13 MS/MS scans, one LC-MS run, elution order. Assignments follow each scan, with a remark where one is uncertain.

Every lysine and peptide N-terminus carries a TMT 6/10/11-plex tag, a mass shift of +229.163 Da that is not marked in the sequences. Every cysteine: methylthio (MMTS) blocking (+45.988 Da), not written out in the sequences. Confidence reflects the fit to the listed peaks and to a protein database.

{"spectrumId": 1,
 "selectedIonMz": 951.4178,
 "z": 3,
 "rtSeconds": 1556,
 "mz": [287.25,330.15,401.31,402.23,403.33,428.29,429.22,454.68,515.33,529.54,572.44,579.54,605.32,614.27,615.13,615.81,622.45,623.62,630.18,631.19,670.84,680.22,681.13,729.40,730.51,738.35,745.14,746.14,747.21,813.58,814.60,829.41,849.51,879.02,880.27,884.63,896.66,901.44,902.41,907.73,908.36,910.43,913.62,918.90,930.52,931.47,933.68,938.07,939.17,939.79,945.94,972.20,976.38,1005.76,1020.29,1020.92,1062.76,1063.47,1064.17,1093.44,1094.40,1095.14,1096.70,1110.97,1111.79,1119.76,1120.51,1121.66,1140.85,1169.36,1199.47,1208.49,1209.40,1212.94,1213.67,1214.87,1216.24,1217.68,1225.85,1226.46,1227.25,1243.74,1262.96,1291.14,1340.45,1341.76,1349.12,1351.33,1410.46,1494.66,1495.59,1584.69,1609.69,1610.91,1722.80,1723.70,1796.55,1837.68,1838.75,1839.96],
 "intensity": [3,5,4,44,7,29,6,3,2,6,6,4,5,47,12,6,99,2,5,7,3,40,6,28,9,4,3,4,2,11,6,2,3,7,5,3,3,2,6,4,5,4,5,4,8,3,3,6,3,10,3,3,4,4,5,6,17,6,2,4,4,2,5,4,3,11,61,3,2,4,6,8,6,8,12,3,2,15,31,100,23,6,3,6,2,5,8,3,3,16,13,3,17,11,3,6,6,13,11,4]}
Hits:
- GDP(+15.99)GPSGP(+15.99)P(+15.99)GP(+15.99)P(+15.99)GDDGERGDDGEVGPR [70%]
Precursor neutral mass: 2851.232 Da
What each peak is: 287.25: b_1; 402.23: b_2; 403.33: b_2 13C; 428.29: y_4; 429.22: y_4 13C; 515.33: b_3; 572.44: b_4; 614.27: y_6; 615.13: y_6 13C; 622.45: y_12++; 680.22: y_13++; 729.40: y_7; 730.51: y_7 13C; 738.35: b_6-H2O; 813.58: y_16-H2O++ or b_7; 879.02: y_17++; 901.44: y_9; 1062.76: b_20++; 1119.76: b_21++; 1226.46: y_25++; 1291.14: b_25++; 1494.66: b_14; 1495.59: b_14 13C; 1609.69: b_15

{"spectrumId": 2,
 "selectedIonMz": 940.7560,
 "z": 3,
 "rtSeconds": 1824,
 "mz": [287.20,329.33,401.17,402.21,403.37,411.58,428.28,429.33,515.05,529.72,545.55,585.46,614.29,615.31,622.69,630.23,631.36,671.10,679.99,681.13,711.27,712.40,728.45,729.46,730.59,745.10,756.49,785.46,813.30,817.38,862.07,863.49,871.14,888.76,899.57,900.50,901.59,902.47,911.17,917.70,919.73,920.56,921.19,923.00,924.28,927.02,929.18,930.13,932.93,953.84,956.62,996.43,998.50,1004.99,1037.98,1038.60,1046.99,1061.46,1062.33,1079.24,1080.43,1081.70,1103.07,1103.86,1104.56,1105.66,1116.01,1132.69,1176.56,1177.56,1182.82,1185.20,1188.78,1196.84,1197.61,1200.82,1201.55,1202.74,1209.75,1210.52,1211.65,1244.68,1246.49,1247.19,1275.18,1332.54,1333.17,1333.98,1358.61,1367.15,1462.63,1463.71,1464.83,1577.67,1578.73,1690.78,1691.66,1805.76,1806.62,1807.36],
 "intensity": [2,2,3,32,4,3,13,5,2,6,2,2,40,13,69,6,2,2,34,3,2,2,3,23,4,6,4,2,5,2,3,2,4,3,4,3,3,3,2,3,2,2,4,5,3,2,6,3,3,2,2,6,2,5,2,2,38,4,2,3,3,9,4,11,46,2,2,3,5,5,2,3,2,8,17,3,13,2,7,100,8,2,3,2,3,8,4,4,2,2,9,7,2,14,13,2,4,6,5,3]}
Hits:
- GDP(+15.99)GPSGPP(+15.99)GPP(+15.99)GDDGERGDDGEVGPR [65%]
Precursor neutral mass: 2819.246 Da
What each peak is: 287.20: b_1; 402.21: b_2; 403.37: b_2 13C; 428.28: y_4; 429.33: y_4 13C; 614.29: y_6; 615.31: y_6 13C; 622.69: y_12++; 679.99: y_13++; 729.46: y_7; 730.59: y_7 13C; 756.49: b_6; 899.57: y_18++; 1103.86: b_21++; 1132.69: b_22++; 1210.52: y_25++; 1246.49: b_24++; 1275.18: b_25++; 1358.61: y_13; 1462.63: b_14; 1463.71: b_14 13C; 1577.67: b_15; 1578.73: b_15 13C

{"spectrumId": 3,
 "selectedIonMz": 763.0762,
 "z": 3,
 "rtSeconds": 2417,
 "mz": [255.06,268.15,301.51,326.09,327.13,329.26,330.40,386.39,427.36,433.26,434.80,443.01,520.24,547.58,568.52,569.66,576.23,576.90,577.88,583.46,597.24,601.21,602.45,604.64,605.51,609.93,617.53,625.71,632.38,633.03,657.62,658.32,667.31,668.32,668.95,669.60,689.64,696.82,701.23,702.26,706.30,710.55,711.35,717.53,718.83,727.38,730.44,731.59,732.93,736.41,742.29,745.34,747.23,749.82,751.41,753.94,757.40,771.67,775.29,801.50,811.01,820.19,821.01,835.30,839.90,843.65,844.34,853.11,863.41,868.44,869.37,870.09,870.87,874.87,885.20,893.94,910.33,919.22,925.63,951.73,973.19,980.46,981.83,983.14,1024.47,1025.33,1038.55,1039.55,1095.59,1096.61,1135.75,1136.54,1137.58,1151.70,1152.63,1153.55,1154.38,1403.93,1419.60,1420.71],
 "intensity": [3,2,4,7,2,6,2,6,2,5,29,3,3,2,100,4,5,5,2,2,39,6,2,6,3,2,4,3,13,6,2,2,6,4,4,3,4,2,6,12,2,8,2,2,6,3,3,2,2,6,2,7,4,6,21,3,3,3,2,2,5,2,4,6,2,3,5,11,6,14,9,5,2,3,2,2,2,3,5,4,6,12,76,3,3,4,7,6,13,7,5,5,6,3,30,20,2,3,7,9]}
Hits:
- VGP(+15.99)P(+15.99)GPSGNAGPP(+15.99)GPP(+15.99)GPAGK [40%]
- VGPP(+15.99)GP(+15.99)SGNAGPP(+15.99)GPP(+15.99)GPAGK [30%]
The peaks do not settle the modification site.
Precursor neutral mass: 2286.207 Da
What each peak is, taking the likeliest candidate: 329.26: b_1; 433.26: y_2; 434.80: y_7++; 568.52: y_10++; 597.24: y_11++; 632.38: y_12++; 658.32: y_5; 710.55: b_14++; 868.44: y_7; 869.37: y_7 13C; 925.63: y_8; 980.46: y_20++; 1024.47: b_9; 1038.55: y_9; 1095.59: b_10; 1096.61: b_10 13C; 1135.75: y_10; 1152.63: b_11; 1153.55: b_11 13C; 1419.60: b_14

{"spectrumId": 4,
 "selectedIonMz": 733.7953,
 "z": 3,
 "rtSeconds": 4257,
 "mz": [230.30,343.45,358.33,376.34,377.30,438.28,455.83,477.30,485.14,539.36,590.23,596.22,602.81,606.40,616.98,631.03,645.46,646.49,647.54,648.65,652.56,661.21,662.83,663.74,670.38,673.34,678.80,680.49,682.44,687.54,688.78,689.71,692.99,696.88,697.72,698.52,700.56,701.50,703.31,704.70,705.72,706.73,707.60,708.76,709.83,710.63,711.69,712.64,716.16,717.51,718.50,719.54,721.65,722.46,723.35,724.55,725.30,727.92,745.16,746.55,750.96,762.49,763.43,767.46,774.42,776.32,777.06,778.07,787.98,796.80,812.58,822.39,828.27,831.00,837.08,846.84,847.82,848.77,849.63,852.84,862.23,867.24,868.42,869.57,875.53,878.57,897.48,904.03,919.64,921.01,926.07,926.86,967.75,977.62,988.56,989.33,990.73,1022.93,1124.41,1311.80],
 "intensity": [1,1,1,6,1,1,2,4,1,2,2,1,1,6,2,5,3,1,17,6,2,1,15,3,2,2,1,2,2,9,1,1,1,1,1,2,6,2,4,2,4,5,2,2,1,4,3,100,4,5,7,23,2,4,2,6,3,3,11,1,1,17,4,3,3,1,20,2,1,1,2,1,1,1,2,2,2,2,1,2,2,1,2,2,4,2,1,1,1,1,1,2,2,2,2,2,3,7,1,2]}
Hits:
- IKPLGPM(+15.99)LLN(+0.98)GLTK [80%]
- IKPLGP(+15.99)MLLN(+0.98)GLTK [15%]
The peaks do not settle the modification site.
From protein: Proteasome adapter and scaffold protein ECM29 (ECPAS, Q5VYK3); Organism: Homo sapiens; Precursor neutral mass: 2198.364 Da
What each peak is, taking the likeliest candidate: 376.34: y_1; 377.30: y_1 13C; 455.83: b_4++; 477.30: y_2; 606.40: b_7++; 616.98: y_9++; 645.46: y_10++; 647.54: y_4; 648.65: y_4 13C; 662.83: b_8++; 700.56: b_2; 701.50: b_2 13C; 719.54: b_9++; 762.49: y_5; 763.43: y_5 13C; 777.06: b_10++; 862.23: b_12++; 875.53: y_6

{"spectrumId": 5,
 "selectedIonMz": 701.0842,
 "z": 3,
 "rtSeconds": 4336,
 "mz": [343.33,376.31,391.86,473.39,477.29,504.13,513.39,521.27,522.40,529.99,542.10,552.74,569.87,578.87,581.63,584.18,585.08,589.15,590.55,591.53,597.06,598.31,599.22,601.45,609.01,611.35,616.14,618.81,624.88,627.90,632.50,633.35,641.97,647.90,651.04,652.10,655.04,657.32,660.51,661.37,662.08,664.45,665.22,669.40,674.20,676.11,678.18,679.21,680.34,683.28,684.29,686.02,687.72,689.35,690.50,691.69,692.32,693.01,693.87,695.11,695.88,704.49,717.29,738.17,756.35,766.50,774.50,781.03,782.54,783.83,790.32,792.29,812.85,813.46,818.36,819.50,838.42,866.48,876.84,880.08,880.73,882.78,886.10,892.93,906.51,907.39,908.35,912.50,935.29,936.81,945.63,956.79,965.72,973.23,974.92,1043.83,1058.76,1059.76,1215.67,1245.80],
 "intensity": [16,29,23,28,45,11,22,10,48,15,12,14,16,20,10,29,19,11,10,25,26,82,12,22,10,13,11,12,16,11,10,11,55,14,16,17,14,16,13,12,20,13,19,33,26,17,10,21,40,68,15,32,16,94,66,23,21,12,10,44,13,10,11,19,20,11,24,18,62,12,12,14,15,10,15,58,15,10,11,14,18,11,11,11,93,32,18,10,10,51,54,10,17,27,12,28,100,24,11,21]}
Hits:
- LLQVVYLHSN(+0.98)NITK [85%]
- LLQVVYLHSNN(+0.98)ITK [10%]
The peaks do not settle the modification site.
Modifications: deamidation on N10; From protein: Biglycan (BGN, P21810); Organism: Homo sapiens; Precursor neutral mass: 2100.231 Da
What each peak is, taking the likeliest candidate: 343.33: b_1; 376.31: y_1; 477.29: y_2; 522.40: y_7++; 529.99: b_7++; 578.87: y_8++; 598.31: b_8++; 641.97: b_9++; 660.51: y_9++; 695.11: parent-H2O+++; 704.49: y_4; 756.35: b_11++; 782.54: b_5; 819.50: y_5; 880.08: y_13++; 906.51: y_6; 907.39: y_6 13C; 945.63: b_6; 1058.76: b_7; 1059.76: b_7 13C

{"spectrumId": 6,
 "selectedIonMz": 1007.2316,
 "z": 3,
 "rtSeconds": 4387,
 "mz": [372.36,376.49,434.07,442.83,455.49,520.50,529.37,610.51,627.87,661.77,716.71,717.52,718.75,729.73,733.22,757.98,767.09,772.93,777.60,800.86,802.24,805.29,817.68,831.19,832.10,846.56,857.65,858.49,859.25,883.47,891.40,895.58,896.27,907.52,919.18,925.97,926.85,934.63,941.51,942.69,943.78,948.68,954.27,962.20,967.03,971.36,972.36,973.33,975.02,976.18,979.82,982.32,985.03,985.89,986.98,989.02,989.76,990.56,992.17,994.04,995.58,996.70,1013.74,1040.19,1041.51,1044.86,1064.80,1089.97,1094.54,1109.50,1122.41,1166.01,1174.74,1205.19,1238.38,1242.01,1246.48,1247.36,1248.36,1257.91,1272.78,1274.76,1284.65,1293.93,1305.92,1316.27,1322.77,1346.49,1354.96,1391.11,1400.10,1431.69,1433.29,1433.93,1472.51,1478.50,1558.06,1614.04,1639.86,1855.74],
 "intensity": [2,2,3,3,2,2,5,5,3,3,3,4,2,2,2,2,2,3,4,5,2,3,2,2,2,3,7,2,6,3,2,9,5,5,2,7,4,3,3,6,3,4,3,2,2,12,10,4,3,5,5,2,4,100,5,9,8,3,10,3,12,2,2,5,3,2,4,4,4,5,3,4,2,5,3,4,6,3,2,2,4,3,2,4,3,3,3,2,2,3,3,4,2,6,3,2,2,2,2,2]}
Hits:
- VLSVCPSNKPAIVEAGGM(+15.99)QALGK with an M+1 precursor [50%]
Precursor neutral mass: 3018.673 Da (M+1 peak)
What each peak is: 777.60: b_5; 857.65: b_12++; 971.36: b_14++; 989.76: y_8-NH3; 990.56: y_8-NH3 13C; 1293.93: b_21++

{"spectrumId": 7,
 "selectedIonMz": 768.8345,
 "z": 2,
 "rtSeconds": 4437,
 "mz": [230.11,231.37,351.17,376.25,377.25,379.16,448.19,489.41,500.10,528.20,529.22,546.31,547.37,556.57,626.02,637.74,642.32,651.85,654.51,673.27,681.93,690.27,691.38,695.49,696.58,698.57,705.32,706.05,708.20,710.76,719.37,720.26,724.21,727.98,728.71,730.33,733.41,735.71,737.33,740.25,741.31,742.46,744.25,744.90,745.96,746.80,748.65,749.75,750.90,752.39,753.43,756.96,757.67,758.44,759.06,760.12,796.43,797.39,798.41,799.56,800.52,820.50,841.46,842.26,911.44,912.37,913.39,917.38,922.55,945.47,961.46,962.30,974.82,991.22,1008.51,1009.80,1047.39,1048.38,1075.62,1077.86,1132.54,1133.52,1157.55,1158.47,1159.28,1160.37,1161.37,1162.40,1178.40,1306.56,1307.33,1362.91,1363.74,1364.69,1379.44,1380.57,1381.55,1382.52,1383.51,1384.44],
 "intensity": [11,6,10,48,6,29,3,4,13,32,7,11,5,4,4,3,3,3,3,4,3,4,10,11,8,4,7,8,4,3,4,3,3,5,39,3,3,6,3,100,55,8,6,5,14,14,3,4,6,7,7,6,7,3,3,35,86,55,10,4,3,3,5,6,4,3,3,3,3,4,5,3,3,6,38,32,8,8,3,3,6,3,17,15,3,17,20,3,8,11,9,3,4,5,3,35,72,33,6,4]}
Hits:
- CCPDTCGIK with an M+1 precursor [99%]
Modifications: only the fixed ones; From protein: Antileukoproteinase (SLPI, P03973); Organism: Homo sapiens; Precursor neutral mass: 1535.654 Da (M+1 peak)
What each peak is: 351.17: a_1; 376.25: y_1; 377.25: y_1 13C; 379.16: b_1; 489.41: y_2; 500.10: a_2; 528.20: b_2; 529.22: b_2 13C; 546.31: y_3; 547.37: y_3 13C; 695.49: y_4; 740.25: b_4; 741.31: b_4 13C; 796.43: y_5; 797.39: y_5 13C; 911.44: y_6; 1008.51: y_7; 1047.39: b_7; 1157.55: y_8; 1158.47: y_8 13C; 1160.37: b_8

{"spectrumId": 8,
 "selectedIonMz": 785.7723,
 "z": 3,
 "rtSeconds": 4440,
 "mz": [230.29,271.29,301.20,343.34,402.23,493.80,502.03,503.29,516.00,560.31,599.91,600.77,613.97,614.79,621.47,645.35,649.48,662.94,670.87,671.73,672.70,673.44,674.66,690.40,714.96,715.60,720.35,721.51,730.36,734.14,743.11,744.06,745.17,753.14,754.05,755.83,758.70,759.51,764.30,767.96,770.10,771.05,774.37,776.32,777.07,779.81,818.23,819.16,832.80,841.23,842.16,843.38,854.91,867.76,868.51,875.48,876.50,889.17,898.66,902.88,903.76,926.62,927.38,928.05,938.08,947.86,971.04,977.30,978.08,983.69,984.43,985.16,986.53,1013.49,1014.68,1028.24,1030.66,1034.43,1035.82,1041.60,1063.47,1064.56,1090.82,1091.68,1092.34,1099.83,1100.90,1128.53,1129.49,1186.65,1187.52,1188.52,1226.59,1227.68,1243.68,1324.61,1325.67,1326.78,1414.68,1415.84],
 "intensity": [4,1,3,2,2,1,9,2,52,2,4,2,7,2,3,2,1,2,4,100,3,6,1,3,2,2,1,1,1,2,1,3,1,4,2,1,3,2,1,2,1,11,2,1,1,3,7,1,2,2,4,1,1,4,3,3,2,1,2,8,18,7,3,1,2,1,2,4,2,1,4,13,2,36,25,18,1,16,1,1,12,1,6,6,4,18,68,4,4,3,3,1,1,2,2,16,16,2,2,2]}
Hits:
- ATTGLKPVDSGCVAYVLR with an M+1 precursor [99%]
Modifications: only the fixed ones; From protein: Endoplasmic reticulum transmembrane helix translocase (ATP13A1, Q9HD20); Organism: Homo sapiens; Precursor neutral mass: 2354.295 Da (M+1 peak)
What each peak is: 301.20: b_1; 516.00: b_6++; 560.31: b_4; 621.47: y_5; 671.73: b_9++; 673.44: b_5; 714.96: b_10++; 818.23: b_12++; 867.76: b_13++; 902.88: b_14++; 977.30: y_16++; 1013.49: y_9; 1014.68: y_9 13C; 1034.43: b_16++; 1090.82: b_17++; 1099.83: a_7; 1128.53: y_10; 1324.61: y_12; 1325.67: y_12 13C

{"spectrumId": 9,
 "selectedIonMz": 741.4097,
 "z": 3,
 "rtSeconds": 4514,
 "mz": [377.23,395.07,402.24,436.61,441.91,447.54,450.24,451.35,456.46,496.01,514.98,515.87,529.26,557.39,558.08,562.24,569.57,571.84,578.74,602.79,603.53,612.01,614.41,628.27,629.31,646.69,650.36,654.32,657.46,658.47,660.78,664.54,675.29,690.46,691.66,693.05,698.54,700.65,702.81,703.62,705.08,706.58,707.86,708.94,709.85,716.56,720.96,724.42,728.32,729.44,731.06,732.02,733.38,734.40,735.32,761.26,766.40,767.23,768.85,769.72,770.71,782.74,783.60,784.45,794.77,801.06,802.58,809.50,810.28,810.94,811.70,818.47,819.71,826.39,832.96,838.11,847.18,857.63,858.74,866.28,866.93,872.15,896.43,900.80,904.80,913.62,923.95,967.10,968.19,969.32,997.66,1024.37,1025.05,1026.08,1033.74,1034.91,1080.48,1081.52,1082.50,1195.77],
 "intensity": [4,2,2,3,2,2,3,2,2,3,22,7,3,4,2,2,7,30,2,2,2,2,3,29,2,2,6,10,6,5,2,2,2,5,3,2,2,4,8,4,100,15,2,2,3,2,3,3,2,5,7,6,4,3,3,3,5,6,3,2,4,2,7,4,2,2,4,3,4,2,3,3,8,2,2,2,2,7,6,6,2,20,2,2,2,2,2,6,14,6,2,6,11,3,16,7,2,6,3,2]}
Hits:
- KSPQELLCGASLISDR with an M+1 precursor [99%]
Modifications: only the fixed ones; Precursor neutral mass: 2221.207 Da (M+1 peak)
What each peak is: 377.23: y_3; 514.98: b_5++; 571.84: b_6++; 628.27: b_7++; 690.46: y_6; 702.81: b_8++; 818.47: y_8; 1080.48: y_10

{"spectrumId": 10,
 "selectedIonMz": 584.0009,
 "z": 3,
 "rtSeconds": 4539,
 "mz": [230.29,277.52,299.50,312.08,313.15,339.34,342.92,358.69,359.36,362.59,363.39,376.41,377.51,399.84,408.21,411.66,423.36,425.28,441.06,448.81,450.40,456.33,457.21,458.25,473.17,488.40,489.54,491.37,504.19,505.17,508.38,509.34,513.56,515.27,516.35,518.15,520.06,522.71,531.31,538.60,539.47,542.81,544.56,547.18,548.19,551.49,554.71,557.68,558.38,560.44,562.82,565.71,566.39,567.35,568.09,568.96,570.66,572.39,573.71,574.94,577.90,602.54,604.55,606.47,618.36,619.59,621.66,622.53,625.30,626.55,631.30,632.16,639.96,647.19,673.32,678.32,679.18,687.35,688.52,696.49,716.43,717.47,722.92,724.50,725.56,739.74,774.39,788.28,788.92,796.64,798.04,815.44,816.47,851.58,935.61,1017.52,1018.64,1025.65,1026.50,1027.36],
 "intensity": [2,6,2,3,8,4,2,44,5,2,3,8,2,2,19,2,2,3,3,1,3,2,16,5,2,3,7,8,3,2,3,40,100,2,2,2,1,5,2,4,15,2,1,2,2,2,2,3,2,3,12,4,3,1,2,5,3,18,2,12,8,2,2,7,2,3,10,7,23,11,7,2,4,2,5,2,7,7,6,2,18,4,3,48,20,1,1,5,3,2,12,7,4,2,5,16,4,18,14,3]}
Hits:
- VQPAVPLQCLLHR with an M+1 precursor [99%]
Modifications: only the fixed ones; From protein: WD repeat-containing protein 81 (WDR81, Q562E7); Organism: Homo sapiens; Precursor neutral mass: 1748.981 Da (M+1 peak)
What each peak is: 312.08: y_2; 408.21: y_6++ or y_3-NH3; 425.28: y_3; 457.21: b_2; 458.25: b_2 13C; 513.56: y_8++; 562.82: y_9++; 577.90: parent-H2O+++; 625.30: b_4; 687.35: y_5; 724.50: b_5; 725.56: b_5 13C; 815.44: y_6; 816.47: y_6 13C; 1025.65: y_8; 1026.50: y_8 13C

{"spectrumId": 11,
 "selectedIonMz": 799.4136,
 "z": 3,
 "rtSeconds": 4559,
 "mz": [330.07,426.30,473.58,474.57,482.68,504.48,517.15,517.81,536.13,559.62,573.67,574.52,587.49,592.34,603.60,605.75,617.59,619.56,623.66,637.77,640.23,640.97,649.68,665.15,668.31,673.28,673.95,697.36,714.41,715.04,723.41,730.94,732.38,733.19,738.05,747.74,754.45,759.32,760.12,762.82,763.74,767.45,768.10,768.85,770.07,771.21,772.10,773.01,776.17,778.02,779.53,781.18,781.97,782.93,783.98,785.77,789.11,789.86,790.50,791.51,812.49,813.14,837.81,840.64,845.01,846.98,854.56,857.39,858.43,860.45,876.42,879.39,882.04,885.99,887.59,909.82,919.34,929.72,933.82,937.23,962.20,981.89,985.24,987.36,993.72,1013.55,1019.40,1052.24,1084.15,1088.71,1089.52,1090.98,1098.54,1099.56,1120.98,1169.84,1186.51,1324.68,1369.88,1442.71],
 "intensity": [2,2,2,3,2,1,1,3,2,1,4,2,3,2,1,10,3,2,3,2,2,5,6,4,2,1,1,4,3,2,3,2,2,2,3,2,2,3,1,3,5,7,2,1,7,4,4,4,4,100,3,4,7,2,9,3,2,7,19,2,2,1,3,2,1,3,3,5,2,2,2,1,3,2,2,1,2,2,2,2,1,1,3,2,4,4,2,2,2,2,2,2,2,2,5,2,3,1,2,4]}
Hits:
- EKYM(+15.99)ALSLQSFCPTTR with an M+1 precursor [70%]
Precursor neutral mass: 2395.219 Da (M+1 peak)
What each peak is: 605.75: b_6++; 857.39: y_7; 858.43: y_7 13C; 1098.54: y_9

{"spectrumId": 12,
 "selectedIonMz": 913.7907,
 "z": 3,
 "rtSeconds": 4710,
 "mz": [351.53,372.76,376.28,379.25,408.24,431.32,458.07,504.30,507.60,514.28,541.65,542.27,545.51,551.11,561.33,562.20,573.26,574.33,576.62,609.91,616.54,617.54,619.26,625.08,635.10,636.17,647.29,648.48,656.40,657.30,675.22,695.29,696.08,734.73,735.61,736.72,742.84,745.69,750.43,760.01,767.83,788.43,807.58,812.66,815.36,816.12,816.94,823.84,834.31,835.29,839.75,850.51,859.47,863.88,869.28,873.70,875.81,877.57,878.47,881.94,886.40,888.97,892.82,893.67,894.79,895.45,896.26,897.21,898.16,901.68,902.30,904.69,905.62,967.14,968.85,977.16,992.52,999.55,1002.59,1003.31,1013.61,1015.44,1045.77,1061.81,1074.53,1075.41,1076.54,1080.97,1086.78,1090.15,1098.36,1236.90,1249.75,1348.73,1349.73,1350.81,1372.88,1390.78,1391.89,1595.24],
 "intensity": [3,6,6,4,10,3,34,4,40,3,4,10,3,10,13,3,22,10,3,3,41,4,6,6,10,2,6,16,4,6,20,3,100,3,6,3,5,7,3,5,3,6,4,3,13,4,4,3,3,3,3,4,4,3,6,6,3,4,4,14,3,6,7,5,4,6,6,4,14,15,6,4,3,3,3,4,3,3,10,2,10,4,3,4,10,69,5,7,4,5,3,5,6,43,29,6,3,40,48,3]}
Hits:
- CPGGGPAVVSCVPGPVYAASSGQK with an M+1 precursor [99%]
Modifications: only the fixed ones; From protein: Lysyl oxidase homolog 3 (LOXL3, P58215); Organism: Homo sapiens; Precursor neutral mass: 2738.350 Da (M+1 peak)
What each peak is: 376.28: y_1; 379.25: b_1; 408.24: b_7++; 458.07: b_8++ or b_2-H2O; 504.30: y_2; 507.60: b_9++; 551.11: b_10++; 561.33: y_3; 562.20: y_3 13C; 573.26: b_4-NH3; 574.33: b_4-NH3 13C; 647.29: b_5; 648.48: y_4; 675.22: b_12++; 696.08: y_12++; 735.61: y_5; 736.72: y_5 13C; 745.69: y_13++; 815.36: b_7; 877.57: y_7; 1002.59: b_19++; 1013.61: b_9; 1075.41: y_20++; 1348.73: b_12; 1349.73: b_12 13C; 1390.78: y_12

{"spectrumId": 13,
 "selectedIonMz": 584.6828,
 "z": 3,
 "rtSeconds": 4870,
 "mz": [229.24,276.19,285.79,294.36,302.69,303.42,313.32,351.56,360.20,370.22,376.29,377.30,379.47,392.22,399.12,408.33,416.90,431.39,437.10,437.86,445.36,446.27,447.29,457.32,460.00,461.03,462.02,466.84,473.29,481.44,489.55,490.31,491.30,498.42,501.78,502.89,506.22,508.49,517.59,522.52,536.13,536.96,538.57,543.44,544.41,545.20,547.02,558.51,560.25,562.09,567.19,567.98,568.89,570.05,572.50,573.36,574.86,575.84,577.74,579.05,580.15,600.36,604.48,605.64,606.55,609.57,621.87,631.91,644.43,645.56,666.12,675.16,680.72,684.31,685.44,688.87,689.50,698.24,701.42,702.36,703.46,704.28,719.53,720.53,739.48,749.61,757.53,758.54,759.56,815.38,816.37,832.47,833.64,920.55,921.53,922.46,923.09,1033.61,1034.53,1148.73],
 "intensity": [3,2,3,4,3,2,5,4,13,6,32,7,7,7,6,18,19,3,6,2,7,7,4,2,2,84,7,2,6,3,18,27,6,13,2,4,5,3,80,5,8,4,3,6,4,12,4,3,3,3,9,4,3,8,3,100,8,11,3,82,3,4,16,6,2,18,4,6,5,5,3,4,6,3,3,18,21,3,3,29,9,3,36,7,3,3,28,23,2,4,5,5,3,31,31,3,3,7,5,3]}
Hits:
- SLLTLYLDNNK [99%]
Modifications: only the fixed ones; From protein: Lumican (LUM, P51884); Organism: Homo sapiens; Precursor neutral mass: 1751.027 Da
What each peak is: 360.20: y_4++; 376.29: y_1; 377.30: y_1 13C; 416.90: y_5++; 461.03: b_6++; 490.31: y_2; 491.30: y_2 13C; 498.42: y_6++; 517.59: b_7++; 543.44: b_3; 579.05: parent-H2O+++; 604.48: y_3; 605.64: y_3 13C; 644.43: b_4; 688.87: b_10++; 701.42: y_4-H2O; 702.36: y_4-NH3; 703.46: y_4-NH3 13C; 719.53: y_4; 720.53: y_4 13C; 757.53: b_5; 832.47: y_5; 833.64: y_5 13C; 920.55: b_6; 1033.61: b_7; 1034.53: b_7 13C; 1148.73: b_8

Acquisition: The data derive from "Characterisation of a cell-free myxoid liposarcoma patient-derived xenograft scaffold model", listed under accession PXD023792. The sample material stems from Homo sapiens. Experimental condition: material: decellularised tumour scaffold; clinical group: myxoid liposarcoma. Protease for the digest: trypsin. Setup: Orbitrap Fusion, CID. Low-resolution MS/MS; allow 0.5 m/z on fragment masses.